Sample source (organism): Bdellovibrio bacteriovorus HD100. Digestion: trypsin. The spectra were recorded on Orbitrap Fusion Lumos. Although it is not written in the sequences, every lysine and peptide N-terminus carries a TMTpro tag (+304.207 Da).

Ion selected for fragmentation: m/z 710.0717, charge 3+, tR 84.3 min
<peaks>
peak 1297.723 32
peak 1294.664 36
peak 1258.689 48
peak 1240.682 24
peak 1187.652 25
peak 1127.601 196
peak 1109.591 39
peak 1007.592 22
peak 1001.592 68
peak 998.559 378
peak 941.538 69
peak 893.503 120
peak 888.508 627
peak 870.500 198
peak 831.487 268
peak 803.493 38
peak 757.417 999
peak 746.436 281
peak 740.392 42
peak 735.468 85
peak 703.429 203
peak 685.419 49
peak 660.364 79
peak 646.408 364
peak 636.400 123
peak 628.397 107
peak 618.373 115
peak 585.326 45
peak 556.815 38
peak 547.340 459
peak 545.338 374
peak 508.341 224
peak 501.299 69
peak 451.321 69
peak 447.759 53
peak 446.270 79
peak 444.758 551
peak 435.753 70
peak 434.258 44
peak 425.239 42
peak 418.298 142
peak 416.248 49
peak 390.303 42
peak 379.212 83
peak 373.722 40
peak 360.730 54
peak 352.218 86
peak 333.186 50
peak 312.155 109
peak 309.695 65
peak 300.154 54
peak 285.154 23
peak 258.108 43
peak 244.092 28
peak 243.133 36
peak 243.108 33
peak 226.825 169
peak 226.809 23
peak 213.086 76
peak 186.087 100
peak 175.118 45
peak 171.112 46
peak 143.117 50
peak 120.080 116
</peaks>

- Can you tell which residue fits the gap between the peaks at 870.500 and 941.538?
  The residue mass of alanine (A) is 71.037, which matches the gap of 71.038.

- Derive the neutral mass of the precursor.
  Subtract 1.00728 from the m/z and multiply the result by 3: 2127.193 Da.

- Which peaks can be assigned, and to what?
  m/z 175.12: y1
m/z 333.19: y3
m/z 446.27: y4
m/z 545.34: y5
m/z 660.36: y6
m/z 757.42: y7
m/z 379.21: y7²⁺
m/z 870.50: y8
m/z 435.75: y8²⁺
m/z 941.54: y9
m/z 998.56: y10
m/z 1127.60: y11
m/z 1240.68: y12
m/z 418.30: b1
m/z 547.34: b2
m/z 646.41: b3
m/z 703.43: b4
m/z 831.49: b5
m/z 888.51: b6
m/z 1001.59: b7
m/z 1187.65: b9
m/z 1258.69: b10
m/z 740.39: y7-NH3
m/z 1109.59: y11-H2O
m/z 628.40: b3-H2O
m/z 685.42: b4-H2O
m/z 390.30: a1
m/z 803.49: a5
m/z 143.12: int. GL-CO
m/z 171.11: int. GL
m/z 186.09: int. GQ
m/z 213.09: int. PD
m/z 243.11: int. GQG
m/z 243.13: int. LE
m/z 258.11: int. EGA
m/z 285.15: int. VGQ
m/z 300.15: int. GLE
m/z 312.16: int. PDV
m/z 425.24: int. IPDV

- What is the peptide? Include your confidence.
  IEVGQGLEGAIPDVIASR
Probability correct: 0.99

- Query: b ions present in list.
  b1, b2, b3, b4, b5, b6, b7, b9 and b10.

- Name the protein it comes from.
  Hypothetical membrane spanning protein (Bd1208, Q6MNN6), residues 110 to 127.

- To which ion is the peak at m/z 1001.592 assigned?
  That's b7 at m/z 1001.592, in other words the first 7 residues (IEVGQGL), charge 1+.